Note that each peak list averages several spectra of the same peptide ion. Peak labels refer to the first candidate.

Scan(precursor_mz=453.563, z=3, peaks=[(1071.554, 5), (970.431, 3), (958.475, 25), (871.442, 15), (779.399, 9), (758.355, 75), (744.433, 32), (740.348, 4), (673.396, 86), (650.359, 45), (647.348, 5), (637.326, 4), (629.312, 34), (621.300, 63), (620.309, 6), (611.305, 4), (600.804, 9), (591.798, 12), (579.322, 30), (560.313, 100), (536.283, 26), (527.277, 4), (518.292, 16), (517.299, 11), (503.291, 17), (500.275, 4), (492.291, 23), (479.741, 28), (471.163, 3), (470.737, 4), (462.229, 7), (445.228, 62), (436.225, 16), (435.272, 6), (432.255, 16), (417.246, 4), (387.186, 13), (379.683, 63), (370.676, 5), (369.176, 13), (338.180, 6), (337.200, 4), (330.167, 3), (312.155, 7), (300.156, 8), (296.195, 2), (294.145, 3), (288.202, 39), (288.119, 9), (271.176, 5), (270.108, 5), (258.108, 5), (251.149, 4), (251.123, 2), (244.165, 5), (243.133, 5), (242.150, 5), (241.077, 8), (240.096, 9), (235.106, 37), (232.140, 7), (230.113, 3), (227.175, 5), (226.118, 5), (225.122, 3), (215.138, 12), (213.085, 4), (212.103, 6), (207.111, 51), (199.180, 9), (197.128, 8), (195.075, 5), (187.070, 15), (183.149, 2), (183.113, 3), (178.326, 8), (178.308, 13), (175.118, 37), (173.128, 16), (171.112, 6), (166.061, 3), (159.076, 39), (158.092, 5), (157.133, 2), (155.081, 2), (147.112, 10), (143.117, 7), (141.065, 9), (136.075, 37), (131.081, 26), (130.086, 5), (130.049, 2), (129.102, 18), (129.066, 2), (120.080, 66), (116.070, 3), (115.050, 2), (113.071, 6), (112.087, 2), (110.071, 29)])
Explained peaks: 175.118 is y1, 288.202 is y2, 417.246 is y3, 518.292 is y4, 621.300 is y5, 758.355 is y6, 379.683 is y6++, 871.442 is y7, 436.225 is y7++, 958.475 is y8, 479.741 is y8++, 1071.554 is y9, 536.283 is y9++, 600.804 is y10++, 629.312 is y11++, 159.076 is b2, 288.119 is b3, 158.092 is y1-NH3, 271.176 is y2-NH3, 500.275 is y4-H2O, 740.348 is y6-H2O, 370.676 is y6-H2O++, 470.737 is y8-H2O++, 527.277 is y9-H2O++, 591.798 is y10-H2O++, 620.309 is y11-H2O++, 141.065 is b2-H2O, 270.108 is b3-H2O, 131.081 is a2, 300.156 is int GEL, 312.155 is int ELS-H2O, 330.167 is int ELS, 338.180 is int SIH, 387.186 is int GELS, 471.163 is int HCTE, 110.071 is immonium H, 112.087 is immonium R-NH3
Ranked matches:
- TGELSIHCTELR (confidence 0.99)
Modified residues: none
Elemental formula: C56H95N17O20S
Calculated mass: 1357.6660 Da
Share of listed intensity explained: 42%
Stretches of unproven order: none

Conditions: Species of origin: Escherichia coli. The method of fragmentation was HCD.